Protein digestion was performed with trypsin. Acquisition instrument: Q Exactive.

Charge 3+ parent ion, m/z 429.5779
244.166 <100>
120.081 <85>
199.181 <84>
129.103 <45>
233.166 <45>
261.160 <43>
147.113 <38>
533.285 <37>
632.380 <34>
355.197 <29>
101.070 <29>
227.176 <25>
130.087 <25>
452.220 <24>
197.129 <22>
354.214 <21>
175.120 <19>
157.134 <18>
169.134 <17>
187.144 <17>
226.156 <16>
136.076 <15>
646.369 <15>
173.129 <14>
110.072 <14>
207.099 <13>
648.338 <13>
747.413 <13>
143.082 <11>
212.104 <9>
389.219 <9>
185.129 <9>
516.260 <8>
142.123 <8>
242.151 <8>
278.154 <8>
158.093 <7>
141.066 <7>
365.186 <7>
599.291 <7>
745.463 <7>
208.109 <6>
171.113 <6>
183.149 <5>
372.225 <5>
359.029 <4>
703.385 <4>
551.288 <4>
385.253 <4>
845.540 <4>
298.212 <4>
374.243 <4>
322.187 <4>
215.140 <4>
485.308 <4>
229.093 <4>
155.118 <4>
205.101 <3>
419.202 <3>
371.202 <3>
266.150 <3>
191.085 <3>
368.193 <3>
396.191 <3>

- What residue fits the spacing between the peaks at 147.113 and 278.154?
  The gap is 131.041, which matches methionine (M), residue mass 131.040.

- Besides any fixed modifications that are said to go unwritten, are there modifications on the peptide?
  Nope.

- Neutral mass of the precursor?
  Take the m/z, subtract 1.00728, multiply what remains by 3, and you get 1285.712 Da.

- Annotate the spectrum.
  147.113,y1 +K
278.154,y2 +M
365.186,y3 +S
452.220,y4 +S
551.288,y5 +V
648.338,y6 +P
227.176,b2 +IL
298.212,b3 +A
129.103,y1-H2O
130.087,y1-NH3
199.181,a2
229.093,GGN internal
242.151,ALG internal
368.193,GNPV internal

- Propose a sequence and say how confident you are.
    ILALGGNPVSSMK [99%]
Apparently also in the isolation window: ILFLQPK, charge 2, m/z 429.78; its peaks: y2 244.166, y3 372.225, b3 374.243, y4 485.308, y5 632.380, y6 745.463